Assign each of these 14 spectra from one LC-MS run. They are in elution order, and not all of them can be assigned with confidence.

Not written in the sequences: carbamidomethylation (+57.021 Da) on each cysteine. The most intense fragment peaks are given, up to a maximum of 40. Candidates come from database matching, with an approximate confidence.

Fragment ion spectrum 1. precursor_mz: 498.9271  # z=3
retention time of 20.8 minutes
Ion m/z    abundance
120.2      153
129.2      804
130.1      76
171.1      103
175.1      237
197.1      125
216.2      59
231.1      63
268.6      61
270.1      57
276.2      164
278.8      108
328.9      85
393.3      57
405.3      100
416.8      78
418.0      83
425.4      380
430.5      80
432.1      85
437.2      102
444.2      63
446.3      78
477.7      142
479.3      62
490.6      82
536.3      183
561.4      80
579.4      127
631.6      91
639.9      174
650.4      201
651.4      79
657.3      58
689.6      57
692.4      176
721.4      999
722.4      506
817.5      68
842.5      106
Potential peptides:
#1 ESSNRQTGVVYVR | 0.95
Mass error: +0.5 ppm; Bonds covered: 7 of 12; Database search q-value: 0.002; Residues the ladder does not order: E1-S2, S3-N4, R5-T7, Y11-V12
Annotation: 175.1 (y1 +R), 437.2 (y3 +YV), 536.3 (y4 +V), 268.6 (y4^2), 692.4 (y6 +GV), 639.9 (y11^2), 418.0 (b4), 430.5 (b8^2), 393.3 (b7-18^2), 276.2 (a3)

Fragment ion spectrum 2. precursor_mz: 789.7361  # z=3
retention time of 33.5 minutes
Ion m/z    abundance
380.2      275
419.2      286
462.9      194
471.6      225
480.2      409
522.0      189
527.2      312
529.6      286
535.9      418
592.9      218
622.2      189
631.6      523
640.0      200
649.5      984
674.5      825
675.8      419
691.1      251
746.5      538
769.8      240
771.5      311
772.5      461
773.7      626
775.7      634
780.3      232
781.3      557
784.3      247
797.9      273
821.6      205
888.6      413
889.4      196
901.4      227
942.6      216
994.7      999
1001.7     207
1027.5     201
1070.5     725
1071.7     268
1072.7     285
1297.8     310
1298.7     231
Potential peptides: unassigned

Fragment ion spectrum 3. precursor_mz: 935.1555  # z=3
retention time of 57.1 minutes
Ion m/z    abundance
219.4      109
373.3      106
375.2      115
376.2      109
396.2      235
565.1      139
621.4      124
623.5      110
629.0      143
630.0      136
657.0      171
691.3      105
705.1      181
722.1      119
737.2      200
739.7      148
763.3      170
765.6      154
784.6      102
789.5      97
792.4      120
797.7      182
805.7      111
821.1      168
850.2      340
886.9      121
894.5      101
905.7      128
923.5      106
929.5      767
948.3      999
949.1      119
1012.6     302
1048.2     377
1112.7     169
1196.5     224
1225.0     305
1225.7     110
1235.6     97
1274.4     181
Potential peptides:
#1 QQVGPAQAEPVPEPEQNRVIIAGYGR | 0.90
Mass error: +1.2 ppm; Bonds covered: 9 of 25; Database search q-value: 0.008; Residues the ladder does not order: G4-P5, A6-Q7, P10-V11, P12-E13, P14-V19, I20-R26
Annotation: 375.2 (y7^2), 737.2 (y13^2), 850.2 (y15^2 +PE), 948.3 (y17^2 +PV), 1012.6 (y18^2 +E), 1048.2 (y19^2 +A), 765.6 (y21^3 +AQ), 1225.0 (y23^2 +GP), 1274.4 (y24^2 +V), 396.2 (b4-17), 691.3 (b7-18), 763.3 (b8-17), 929.5 (parent-18^3)

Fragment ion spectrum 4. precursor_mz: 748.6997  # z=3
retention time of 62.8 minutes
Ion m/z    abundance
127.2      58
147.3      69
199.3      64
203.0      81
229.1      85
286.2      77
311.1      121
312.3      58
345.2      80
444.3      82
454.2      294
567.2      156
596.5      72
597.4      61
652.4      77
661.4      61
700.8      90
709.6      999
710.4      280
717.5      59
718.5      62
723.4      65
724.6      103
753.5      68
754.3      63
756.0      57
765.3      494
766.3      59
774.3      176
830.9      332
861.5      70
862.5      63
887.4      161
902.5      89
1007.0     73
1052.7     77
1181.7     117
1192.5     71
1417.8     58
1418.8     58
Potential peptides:
#1 EGGLDLIEPEGSADCKEVIGR | 0.90
Mass error: +1.5 ppm; Bonds covered: 7 of 20; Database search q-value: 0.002; Residues the ladder does not order: E1-I7, P9-E10, G11-D14, C15-E17, G20-R21
Annotation: 345.2 (y3 +IGR), 444.3 (y4 +V), 861.5 (y7 +CKE), 596.5 (y11^2), 1417.8 (y13 +PE), 709.6 (y13^2), 774.3 (y14^2 +E), 1007.0 (b19^2), 454.2 (b5-18), 567.2 (b6-18), 700.8 (y13-17^2 or y13-18^2), 765.3 (y14-18^2 or y14-17^2), 1418.8 (y13 iso1)

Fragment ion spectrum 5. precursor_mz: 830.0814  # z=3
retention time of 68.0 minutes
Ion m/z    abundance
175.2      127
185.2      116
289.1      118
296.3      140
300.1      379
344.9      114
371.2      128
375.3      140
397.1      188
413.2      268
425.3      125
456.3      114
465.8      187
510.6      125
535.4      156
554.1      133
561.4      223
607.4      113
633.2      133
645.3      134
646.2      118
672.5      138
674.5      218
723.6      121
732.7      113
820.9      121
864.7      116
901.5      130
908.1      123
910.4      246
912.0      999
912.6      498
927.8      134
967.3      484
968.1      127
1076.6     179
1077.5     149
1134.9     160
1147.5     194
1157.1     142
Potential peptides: not identified

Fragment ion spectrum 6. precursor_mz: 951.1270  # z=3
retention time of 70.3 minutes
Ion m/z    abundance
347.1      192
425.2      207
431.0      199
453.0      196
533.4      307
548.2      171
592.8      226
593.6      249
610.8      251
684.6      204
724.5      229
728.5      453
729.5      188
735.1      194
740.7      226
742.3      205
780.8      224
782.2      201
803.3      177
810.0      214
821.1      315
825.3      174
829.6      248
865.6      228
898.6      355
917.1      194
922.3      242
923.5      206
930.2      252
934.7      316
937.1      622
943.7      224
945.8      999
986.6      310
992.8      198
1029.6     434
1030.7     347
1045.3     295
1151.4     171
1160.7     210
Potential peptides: no confident match

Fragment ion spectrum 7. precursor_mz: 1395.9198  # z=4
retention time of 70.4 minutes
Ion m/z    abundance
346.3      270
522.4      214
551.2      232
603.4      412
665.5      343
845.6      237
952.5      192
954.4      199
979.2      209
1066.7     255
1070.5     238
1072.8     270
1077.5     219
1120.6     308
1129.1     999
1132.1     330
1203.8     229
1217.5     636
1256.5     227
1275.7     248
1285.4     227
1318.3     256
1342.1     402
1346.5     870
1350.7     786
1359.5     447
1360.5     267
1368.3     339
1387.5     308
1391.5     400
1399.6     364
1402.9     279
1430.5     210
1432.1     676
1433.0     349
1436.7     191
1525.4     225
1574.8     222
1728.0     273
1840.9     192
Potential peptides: not identified

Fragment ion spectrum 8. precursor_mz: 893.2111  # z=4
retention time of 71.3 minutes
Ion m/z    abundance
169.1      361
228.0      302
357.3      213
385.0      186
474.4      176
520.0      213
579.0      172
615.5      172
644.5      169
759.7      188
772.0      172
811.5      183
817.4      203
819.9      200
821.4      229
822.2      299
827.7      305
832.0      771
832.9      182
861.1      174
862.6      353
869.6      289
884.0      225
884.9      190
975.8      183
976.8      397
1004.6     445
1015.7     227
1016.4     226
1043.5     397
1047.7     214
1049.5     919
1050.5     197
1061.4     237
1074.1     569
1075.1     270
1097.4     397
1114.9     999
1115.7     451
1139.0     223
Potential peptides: no confident match

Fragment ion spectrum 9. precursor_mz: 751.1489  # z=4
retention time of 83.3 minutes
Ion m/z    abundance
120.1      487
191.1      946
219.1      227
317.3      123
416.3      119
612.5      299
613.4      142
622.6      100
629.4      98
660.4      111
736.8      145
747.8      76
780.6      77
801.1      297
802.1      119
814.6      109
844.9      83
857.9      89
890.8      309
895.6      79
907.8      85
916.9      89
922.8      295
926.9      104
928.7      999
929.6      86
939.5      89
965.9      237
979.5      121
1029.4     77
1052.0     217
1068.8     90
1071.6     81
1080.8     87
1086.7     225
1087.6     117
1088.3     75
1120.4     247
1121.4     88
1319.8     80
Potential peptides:
#1 AFDDNTVHLSLTANPSHLEIVDPVVLGK | 0.90
Mass error: +3.6 ppm; Bonds covered: 10 of 27; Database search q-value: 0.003; Residues the ladder does not order: A1-F2, D3-T6, L9-T12, A13-L18, I20-D22, P23-V24, L26-K28
Annotation: 317.3 (y3 +LGK), 416.3 (y4 +V), 612.5 (y6 +PV), 939.5 (y9 +IVD), 1068.8 (y10 +E), 844.9 (y16^2), 1052.0 (y20^2), 1120.4 (y21^2 +H), 780.6 (y22^3 +V), 928.7 (y26^3), 219.1 (b2 +AF), 191.1 (a2), 120.1 (Imm-F), 613.4 (y6 iso1)

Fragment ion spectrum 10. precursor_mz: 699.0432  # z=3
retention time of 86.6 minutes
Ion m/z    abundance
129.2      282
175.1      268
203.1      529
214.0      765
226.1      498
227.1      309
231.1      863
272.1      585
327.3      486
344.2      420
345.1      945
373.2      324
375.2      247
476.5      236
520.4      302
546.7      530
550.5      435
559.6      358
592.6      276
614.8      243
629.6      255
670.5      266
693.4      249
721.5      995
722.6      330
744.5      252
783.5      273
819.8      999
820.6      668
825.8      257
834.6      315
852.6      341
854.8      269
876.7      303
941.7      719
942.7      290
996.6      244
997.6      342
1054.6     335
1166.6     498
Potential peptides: unknown

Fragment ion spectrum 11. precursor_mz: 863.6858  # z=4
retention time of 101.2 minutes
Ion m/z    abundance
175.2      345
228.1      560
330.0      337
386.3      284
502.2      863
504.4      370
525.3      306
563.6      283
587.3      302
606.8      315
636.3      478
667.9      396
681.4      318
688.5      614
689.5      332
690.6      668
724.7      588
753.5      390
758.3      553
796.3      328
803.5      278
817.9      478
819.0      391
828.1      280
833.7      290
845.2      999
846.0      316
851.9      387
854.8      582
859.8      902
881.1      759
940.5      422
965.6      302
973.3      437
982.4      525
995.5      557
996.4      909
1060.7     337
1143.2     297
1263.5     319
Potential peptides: unknown

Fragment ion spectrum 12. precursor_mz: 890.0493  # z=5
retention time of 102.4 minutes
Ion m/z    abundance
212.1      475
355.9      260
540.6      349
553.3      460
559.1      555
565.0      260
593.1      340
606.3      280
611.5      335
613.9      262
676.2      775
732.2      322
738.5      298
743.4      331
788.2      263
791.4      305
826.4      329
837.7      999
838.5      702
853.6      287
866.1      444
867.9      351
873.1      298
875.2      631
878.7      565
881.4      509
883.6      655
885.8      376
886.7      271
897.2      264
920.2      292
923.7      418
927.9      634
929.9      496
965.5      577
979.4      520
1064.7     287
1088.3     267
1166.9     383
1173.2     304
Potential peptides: no peptide assigned

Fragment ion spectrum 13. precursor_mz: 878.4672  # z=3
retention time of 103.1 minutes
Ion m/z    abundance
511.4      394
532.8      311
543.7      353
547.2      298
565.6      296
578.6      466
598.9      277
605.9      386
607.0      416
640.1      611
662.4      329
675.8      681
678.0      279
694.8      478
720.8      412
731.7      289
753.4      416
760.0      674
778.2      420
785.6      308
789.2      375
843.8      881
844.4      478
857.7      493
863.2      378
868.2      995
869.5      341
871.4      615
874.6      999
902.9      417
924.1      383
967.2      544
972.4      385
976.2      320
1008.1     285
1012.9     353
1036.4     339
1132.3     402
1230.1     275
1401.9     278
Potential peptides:
#1 TLRELEHAAAADAIDEAAELIIAAR | 0.70
Annotation: 785.6 (y7), 678.0 (y13^2), 1132.3 (y22^2), 511.4 (b9^2), 547.2 (b10^2 +A), 640.1 (b12^2 +AD), 675.8 (b13^2 +A), 731.7 (b14^2 +I), 1230.1 (b24^2)

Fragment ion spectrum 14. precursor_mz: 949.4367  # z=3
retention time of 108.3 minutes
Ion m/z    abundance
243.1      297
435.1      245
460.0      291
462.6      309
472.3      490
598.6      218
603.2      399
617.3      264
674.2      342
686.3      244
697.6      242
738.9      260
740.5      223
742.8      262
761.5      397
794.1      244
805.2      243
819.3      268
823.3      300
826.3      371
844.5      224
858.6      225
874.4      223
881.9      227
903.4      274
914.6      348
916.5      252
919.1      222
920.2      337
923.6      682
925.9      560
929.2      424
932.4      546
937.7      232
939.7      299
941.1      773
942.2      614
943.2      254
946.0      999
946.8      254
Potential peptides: unidentified

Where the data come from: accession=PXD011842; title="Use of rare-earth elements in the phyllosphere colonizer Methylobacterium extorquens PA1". Biological source: Methylorubrum extorquens PA1. The study examines how rare-earth elements such as La3+ regulate methanol dehydrogenases and other proteins in the phyllosphere bacterium Methylobacterium extorquens PA1. Proteomes of bacteria recovered from Arabidopsis thaliana leaves (in planta) were compared with those of bacteria grown on plates, and La3+-regulated proteins were identified in defined media. The sample: strain: PA1; material: bacterial cells. The digesting enzyme was trypsin. The instrument was Orbitrap Fusion, and the fragmentation method was HCD. Fragment tolerance: 0.5 m/z.